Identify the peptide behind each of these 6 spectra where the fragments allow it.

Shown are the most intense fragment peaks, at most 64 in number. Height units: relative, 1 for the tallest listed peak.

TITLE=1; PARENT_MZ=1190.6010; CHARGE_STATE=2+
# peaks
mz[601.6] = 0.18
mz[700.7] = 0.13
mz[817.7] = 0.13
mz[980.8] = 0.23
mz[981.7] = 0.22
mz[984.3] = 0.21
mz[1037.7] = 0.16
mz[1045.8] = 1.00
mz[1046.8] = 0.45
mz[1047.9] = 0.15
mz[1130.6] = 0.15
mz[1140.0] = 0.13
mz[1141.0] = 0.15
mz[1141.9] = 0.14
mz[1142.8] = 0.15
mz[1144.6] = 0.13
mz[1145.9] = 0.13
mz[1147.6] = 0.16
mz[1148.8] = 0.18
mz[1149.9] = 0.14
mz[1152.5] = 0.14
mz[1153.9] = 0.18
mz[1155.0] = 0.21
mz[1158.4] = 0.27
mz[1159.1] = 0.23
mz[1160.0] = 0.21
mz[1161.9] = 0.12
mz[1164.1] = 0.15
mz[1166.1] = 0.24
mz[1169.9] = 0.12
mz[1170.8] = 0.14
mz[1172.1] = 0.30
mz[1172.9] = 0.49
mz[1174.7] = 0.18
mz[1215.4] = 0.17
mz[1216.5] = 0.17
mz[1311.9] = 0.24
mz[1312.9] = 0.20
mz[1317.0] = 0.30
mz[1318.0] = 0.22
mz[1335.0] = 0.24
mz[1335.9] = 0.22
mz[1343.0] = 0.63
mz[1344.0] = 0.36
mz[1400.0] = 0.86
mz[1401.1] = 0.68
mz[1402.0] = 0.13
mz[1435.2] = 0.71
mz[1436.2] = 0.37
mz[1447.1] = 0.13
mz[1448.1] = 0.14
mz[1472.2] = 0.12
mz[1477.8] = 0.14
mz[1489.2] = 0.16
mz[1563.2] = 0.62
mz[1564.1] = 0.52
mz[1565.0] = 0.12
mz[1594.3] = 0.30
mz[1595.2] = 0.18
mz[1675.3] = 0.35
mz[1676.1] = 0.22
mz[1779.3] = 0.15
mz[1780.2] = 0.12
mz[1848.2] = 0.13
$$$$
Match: VGIFDADVYGPSLPTM(+15.99)VSPELR via the M+1 peak (good, 90%)
Annotated peaks: 601.6 -> y5 | 700.7 -> y6 | 1045.8 -> y9 | 1343.0 -> y12 | 1400.0 -> y13 | 1563.2 -> y14 | 1848.2 -> y17 | 1141.0 -> y21(2+) | 817.7 -> b8 | 980.8 -> b9 | 1037.7 -> b10 | 1335.0 -> b13 | 1779.3 -> b17 | 1317.0 -> b13-18 | 1046.8 -> y9 isotope | 1318.0 -> b13-18 isotope | 1335.9 -> b13 isotope | 1344.0 -> y12 isotope | 1401.1 -> y13 isotope | 1564.1 -> y14 isotope | 1780.2 -> b17 isotope

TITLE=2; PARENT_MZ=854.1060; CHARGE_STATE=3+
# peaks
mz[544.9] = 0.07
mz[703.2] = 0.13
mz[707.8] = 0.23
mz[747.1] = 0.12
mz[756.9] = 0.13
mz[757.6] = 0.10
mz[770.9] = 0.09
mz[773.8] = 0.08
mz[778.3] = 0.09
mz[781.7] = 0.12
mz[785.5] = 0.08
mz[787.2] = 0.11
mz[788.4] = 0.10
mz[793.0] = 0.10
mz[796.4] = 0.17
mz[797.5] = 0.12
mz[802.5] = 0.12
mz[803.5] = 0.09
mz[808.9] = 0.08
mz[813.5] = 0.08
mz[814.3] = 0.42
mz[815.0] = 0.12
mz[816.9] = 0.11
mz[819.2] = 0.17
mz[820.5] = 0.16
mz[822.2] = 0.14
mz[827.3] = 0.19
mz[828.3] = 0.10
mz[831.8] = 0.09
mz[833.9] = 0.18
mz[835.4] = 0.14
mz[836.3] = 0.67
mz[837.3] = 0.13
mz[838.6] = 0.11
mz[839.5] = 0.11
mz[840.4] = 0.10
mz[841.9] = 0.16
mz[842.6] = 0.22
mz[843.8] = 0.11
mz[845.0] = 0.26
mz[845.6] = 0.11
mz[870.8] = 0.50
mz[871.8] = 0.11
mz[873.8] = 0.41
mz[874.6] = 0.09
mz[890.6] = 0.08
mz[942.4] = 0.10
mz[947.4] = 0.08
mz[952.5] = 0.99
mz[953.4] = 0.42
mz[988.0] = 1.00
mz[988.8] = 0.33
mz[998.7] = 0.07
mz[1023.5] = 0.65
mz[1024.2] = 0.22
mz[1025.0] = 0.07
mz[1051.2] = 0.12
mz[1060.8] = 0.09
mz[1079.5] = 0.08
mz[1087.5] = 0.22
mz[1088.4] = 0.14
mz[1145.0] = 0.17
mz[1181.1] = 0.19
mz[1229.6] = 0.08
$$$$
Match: LSADQAAYIN(+0.98)VPVEGPYKPAHYR (good, 85%); LSADQAAYINVPVEGPYKPAHYR via the M+1 peak (speculative, 5%)
Annotated peaks under the best match: 544.9 -> y9(2+) | 870.8 -> y15(2+) | 952.5 -> y16(2+) | 988.0 -> y17(2+) | 1023.5 -> y18(2+) | 1087.5 -> y19(2+) | 820.5 -> b8 | 814.3 -> y14(2+) or b16(2+)

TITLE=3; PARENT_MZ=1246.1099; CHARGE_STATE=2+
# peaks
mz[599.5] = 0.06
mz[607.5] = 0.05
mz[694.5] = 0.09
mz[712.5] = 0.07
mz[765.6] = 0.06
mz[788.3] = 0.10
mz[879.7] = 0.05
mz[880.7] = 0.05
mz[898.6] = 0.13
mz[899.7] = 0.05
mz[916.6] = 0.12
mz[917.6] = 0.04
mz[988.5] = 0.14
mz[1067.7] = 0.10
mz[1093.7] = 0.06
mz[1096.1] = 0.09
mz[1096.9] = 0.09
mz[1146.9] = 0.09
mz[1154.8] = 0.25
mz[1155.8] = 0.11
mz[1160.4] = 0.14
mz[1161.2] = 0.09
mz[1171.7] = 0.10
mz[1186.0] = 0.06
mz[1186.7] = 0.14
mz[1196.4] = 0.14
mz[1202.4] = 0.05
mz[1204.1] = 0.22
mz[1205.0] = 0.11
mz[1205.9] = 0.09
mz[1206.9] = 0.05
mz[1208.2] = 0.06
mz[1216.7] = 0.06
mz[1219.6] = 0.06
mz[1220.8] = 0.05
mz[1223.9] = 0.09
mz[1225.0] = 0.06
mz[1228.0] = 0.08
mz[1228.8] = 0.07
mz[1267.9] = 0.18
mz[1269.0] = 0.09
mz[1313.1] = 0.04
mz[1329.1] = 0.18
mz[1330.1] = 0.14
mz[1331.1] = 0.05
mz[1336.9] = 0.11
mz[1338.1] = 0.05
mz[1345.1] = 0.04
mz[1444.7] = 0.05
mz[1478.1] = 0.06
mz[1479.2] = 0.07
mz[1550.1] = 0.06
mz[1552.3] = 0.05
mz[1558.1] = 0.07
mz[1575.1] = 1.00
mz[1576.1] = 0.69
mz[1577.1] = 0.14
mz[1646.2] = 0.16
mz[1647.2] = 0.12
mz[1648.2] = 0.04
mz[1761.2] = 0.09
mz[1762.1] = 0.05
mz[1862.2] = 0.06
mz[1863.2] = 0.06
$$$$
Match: LWSIETDAPPILSSTNASGSNSSR via the M+1 peak (firm, 99%)
Annotated peaks: 607.5 -> y6 | 694.5 -> y7 | 765.6 -> y8 | 879.7 -> y9 | 1067.7 -> y11 | 1154.8 -> y12 | 1267.9 -> y13 | 1478.1 -> y15 | 1575.1 -> y16 | 788.3 -> y16(2+) | 1646.2 -> y17 | 1761.2 -> y18 | 1862.2 -> y19 | 916.6 -> b8 | 1223.9 -> b11 | 1336.9 -> b12 | 1558.1 -> y16-17 | 712.5 -> b6-18 | 898.6 -> b8-18 | 917.6 -> b8 isotope | 1155.8 -> y12 isotope | 1225.0 -> b11 isotope | 1269.0 -> y13 isotope | 1338.1 -> b12 isotope | 1479.2 -> y15 isotope | 1576.1 -> y16 isotope | 1647.2 -> y17 isotope | 1762.1 -> y18 isotope | 1863.2 -> y19 isotope

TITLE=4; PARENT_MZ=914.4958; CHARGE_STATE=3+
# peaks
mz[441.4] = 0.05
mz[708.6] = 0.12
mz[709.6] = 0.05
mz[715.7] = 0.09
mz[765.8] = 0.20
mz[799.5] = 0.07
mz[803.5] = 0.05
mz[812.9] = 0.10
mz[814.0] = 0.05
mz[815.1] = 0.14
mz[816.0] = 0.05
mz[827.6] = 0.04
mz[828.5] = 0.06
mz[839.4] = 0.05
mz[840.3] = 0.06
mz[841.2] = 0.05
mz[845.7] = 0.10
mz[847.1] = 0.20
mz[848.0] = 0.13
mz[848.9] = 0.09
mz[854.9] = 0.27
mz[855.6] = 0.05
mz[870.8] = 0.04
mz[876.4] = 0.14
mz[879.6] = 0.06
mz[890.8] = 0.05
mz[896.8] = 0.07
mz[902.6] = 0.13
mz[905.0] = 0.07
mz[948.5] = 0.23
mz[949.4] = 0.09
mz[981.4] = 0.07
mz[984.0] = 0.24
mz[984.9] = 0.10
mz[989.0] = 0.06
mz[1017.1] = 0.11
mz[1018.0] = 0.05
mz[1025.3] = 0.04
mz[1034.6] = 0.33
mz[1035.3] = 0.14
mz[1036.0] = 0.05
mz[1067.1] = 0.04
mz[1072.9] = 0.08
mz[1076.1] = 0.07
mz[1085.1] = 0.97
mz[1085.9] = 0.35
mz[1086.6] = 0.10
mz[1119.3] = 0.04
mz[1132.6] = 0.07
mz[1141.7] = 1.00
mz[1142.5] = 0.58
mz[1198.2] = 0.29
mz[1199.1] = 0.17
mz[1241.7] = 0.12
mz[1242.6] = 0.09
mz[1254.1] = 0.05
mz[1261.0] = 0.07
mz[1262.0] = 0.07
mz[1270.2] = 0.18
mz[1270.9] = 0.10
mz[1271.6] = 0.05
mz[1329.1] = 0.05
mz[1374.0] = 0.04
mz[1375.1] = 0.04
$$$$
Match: NSGSIITTASIAHIISGSALHPYTISK via the M+2 peak (tentative, 40%); N(+0.98)SGSIITTASIAHIISGSALHPYTISK via the M+1 peak (speculative, 30%); none of these (speculative, 30%)
Annotated peaks under the best match: 708.6 -> y6 | 984.0 -> y19(2+) | 1198.2 -> y23(2+) | 812.9 -> y15(2+) or b17(2+) | 847.1 -> b18-18(2+) or y25(3+) | 709.6 -> y6 isotope

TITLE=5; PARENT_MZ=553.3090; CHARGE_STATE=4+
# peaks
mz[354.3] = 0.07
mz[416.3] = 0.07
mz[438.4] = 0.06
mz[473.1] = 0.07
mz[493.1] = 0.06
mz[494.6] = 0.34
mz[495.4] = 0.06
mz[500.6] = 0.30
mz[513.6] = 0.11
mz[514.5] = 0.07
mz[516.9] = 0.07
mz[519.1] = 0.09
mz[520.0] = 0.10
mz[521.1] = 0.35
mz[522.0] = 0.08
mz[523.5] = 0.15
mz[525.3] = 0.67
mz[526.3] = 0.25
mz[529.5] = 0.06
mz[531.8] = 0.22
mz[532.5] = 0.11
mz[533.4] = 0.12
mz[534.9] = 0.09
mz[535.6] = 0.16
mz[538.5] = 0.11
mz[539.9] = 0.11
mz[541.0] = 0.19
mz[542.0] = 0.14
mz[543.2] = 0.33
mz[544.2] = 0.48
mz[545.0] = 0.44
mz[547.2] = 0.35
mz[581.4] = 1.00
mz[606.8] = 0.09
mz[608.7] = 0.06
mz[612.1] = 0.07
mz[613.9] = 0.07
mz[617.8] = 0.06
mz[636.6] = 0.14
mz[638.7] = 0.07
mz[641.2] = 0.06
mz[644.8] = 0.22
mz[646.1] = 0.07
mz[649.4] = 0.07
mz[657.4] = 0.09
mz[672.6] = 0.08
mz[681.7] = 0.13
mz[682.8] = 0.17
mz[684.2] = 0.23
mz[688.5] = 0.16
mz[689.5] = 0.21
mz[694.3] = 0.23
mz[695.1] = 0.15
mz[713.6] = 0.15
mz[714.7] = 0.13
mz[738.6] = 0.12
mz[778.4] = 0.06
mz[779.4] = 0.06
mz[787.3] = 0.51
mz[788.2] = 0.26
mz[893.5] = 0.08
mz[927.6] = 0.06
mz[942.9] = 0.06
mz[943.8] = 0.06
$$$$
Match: KPVVVIPGMNHAQVSHGVPNK via the M+2 peak (good, 85%); KPVVVIPGMN(+0.98)HAQVSHGVPNK via the M+1 peak (speculative, 5%)
Annotated peaks under the best match: 787.3 -> y15(2+) | 525.3 -> y15(3+) | 694.3 -> y20(3+) | 523.5 -> b5 | 636.6 -> b6 | 738.6 -> y14(2+) or y7

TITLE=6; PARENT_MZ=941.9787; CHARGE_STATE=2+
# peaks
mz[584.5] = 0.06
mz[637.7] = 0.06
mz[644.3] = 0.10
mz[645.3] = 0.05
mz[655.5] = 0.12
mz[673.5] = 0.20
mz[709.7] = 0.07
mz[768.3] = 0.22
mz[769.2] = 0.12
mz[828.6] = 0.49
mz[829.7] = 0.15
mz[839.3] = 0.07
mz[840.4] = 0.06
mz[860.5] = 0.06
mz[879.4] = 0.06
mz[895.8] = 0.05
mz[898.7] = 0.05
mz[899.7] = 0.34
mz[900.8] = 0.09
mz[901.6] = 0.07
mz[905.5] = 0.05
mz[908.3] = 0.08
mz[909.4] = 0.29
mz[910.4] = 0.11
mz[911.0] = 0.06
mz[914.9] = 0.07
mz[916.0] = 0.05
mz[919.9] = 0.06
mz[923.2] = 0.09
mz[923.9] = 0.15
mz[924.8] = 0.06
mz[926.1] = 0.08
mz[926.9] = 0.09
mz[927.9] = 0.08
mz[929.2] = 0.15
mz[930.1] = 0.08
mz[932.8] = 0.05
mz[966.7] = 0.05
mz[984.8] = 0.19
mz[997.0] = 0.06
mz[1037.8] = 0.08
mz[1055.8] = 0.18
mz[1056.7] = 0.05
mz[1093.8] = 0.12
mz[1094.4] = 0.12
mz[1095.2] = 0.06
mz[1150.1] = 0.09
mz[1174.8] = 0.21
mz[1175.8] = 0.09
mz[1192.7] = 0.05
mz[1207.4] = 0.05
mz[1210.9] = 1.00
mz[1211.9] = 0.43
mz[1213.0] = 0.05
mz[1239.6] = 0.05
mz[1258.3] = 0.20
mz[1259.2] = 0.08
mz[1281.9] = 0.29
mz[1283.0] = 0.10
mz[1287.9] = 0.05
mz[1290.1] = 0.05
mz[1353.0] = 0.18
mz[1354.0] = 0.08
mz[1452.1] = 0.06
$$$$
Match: ESGSAVAAPTLAPSPSLDGR (good, 90%)
Annotated peaks: 828.6 -> y8 | 899.7 -> y9 | 1210.9 -> y12 | 1281.9 -> y13 | 1353.0 -> y14 | 1452.1 -> y15 | 673.5 -> b8 | 984.8 -> b11 | 1055.8 -> b12 | 584.5 -> b7-18 | 655.5 -> b8-18 | 966.7 -> b11-18 | 1037.8 -> b12-18 | 829.7 -> y8 isotope | 900.8 -> y9 isotope | 1056.7 -> b12 isotope | 1211.9 -> y12 isotope | 1283.0 -> y13 isotope | 1354.0 -> y14 isotope

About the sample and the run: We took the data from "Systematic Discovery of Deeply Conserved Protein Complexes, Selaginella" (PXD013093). Sample from Selaginella moellendorffii. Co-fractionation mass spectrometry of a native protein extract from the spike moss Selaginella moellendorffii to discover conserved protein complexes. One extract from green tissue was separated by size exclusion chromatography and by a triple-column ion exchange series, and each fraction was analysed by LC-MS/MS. Digest: trypsin. MS instrument: Orbitrap Fusion Lumos. Fragments were measured at unit resolution, so match them within 0.5 m/z.